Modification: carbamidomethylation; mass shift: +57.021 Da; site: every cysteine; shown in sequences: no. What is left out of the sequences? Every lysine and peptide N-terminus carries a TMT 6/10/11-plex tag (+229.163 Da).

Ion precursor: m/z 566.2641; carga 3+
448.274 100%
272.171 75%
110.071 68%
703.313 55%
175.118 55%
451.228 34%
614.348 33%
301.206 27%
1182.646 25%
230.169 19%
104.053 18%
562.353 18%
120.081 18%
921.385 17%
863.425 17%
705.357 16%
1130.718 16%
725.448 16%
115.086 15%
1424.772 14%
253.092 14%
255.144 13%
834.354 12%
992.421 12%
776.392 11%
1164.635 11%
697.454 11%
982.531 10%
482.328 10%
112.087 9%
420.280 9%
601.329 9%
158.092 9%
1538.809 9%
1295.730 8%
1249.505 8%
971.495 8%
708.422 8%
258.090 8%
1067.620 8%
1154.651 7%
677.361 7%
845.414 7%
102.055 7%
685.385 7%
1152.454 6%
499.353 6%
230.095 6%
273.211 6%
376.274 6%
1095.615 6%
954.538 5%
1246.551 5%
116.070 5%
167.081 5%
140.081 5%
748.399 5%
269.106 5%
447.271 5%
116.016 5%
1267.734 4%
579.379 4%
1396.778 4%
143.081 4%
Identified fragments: 175.118 -> y1; 451.228 -> y3; 703.313 -> y5; 834.354 -> y6; 921.385 -> y7; 992.421 -> y8; 1152.454 -> y9; 1249.505 -> y10; 301.206 -> b1; 448.274 -> b2; 705.357 -> b4; 776.392 -> b5; 863.425 -> b6; 1246.551 -> b9; 158.092 -> y1-NH3; 845.414 -> b6-H2O; 273.211 -> a1; 420.280 -> a2; 677.361 -> a4; 748.399 -> a5; 230.095 -> internal-PC-CO; 253.092 -> internal-HD; 258.090 -> internal-PC; 269.106 -> internal-MH; 102.055 -> imm E; 104.053 -> imm M; 110.071 -> imm H; 112.087 -> imm R-NH3; 120.081 -> imm F; 230.169 -> whole tag
Proposed peptide: AFPCASMHDFER
Reliability: near certain
Lower-ranked matches: none close
Modified residues: only the fixed ones
Formula: C71[13C]4H110N19[15N]O21S2
Intensity explained: 60%
Bond coverage: 9 of 11
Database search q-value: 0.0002
Neutral mass: 1695.770 Da

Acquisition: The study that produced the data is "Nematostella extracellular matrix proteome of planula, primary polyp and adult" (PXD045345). The sample under study is from Nematostella vectensis. Conditions of this sample: material: decellularized mesoglea (extracellular matrix). The digestion used trypsin. Spectrometer: Q Exactive.